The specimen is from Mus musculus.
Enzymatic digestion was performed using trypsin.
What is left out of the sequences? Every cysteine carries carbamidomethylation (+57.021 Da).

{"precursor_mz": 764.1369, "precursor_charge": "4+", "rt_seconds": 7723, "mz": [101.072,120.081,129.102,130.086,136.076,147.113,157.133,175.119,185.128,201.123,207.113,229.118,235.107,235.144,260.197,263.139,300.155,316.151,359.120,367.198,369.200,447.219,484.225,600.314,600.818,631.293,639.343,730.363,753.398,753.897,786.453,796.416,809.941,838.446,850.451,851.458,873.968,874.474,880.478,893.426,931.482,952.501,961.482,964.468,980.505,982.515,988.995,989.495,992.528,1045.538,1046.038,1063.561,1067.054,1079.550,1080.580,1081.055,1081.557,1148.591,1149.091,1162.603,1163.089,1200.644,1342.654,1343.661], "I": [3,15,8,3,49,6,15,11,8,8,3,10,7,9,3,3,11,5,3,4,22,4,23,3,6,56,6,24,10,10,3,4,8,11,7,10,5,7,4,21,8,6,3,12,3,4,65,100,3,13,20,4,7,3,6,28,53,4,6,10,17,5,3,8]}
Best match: VGWARPELRPDVELGADDLAYVFN(deam)GHR (99%)
Modified residues: deamidation on N24
Monoisotopic mass: 3052.5155 Da
Precursor error: +1.0 ppm
Precursor neutral mass: 3052.518 Da
Ions assigned:
- 175.119: y1
- 369.200: y3
- 484.225: y4
- 631.293: y5
- 316.151: y5²⁺
- 730.363: y6
- 893.426: y7
- 447.219: y7²⁺
- 964.468: y8
- 796.416: b7
- 639.343: b11²⁺
- 753.398: b13²⁺
- 809.941: b14²⁺
- 838.446: b15²⁺
- 873.968: b16²⁺
- 931.482: b17²⁺
- 988.995: b18²⁺
- 1045.538: b19²⁺
- 1081.055: b20²⁺
- 129.102: a2
- 157.133: internal LA-CO
- 185.128: internal LA
- 201.123: internal VE-CO
- 207.113: internal AY-CO
- 229.118: internal VE
- 235.107: internal AY
- 235.144: internal YV-CO
- 263.139: internal YV
- 300.155: internal ELG
- 359.120: internal GADD
- 120.081: immonium F
- 136.076: immonium Y
- 753.897: b13²⁺ isotope
- 874.474: b16²⁺ isotope
- 989.495: b18²⁺ isotope
- 1046.038: b19²⁺ isotope
- 1081.557: b20²⁺ isotope